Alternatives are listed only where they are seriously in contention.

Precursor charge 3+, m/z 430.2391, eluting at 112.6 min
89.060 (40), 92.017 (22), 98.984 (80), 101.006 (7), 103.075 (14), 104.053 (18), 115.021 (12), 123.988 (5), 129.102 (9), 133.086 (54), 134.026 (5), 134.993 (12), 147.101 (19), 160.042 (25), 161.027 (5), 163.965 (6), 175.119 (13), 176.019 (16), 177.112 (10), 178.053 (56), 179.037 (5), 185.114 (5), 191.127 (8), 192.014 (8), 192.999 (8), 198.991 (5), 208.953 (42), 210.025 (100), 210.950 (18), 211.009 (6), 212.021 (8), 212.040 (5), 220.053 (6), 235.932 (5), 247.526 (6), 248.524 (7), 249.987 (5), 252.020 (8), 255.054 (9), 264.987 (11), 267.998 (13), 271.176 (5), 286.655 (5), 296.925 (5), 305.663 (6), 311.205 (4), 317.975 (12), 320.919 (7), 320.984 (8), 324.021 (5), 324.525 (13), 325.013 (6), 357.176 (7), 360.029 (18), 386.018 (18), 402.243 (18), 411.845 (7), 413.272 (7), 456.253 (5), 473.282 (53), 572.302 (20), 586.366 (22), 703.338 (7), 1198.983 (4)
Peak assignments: 175.119 (y1), 402.243 (y3), 473.282 (y4), 586.366 (y5), 572.302 (b5), 286.655 (b5++), 703.338 (b6), 271.176 (y2-NH3), 456.253 (y4-NH3), 311.205 (b3-H2O), 104.053 (immonium M)
Potential peptides:
#1 SKLQDMLANLR - 99%
Molecular formula: C54H97N17O17S | Monoisotopic mass: 1287.6969 Da | Mass error: -1.1 ppm | Explained intensity: 17% | From protein: Striatin (Strn, O55106) | Location: 352-362 | Neutral mass: 1287.695 Da

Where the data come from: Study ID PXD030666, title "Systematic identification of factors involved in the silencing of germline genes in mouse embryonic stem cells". Biological source: Mus musculus. The study seeks factors that silence germline genes in mouse embryonic stem cells, using a genome-wide CRISPR knockout screen with a Dazl-GFP reporter. For proteomics, endogenous USP7 was immunoprecipitated from wild-type and Usp7-knockout embryonic stem cells in three independent experiments. The knockout cells serve as the negative control for identifying USP7 interactors. Sample conditions: material: embryonic stem cells; genotype: Usp7 knockout; treatment: anti-USP7 immunoprecipitation; extract: USP7 immunoprecipitate. The digesting enzyme was trypsin. The mass spectrometer used for acquisition was Q Exactive Plus.